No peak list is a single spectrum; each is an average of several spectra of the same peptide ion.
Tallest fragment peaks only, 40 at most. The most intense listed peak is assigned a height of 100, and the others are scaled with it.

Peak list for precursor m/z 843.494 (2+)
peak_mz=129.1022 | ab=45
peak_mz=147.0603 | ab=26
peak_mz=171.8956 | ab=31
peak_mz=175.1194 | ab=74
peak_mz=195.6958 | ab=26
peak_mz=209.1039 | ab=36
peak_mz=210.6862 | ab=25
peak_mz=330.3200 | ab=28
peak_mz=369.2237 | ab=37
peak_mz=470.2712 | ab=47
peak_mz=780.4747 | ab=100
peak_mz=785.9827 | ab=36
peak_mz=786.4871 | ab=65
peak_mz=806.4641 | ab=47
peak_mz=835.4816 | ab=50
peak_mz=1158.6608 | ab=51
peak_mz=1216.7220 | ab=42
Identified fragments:
175.1194,y1 +R
369.2237,y3 +PP
470.2712,y4 +T
1158.6608,y10
785.9827,y13²⁺ +KKR
1216.7220,b10
786.4871,y13²⁺ M+1
Assignment: DKKRPLLHVETPPR
Assignment confidence: fairly high, 90%
Runners-up: none in contention
Cleavages seen: 5 of 13 | Species: Escherichia coli | Order taken from the database: K2-R4, P5-E10

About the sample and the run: Material from Escherichia coli was analysed. Frag. method: HCD.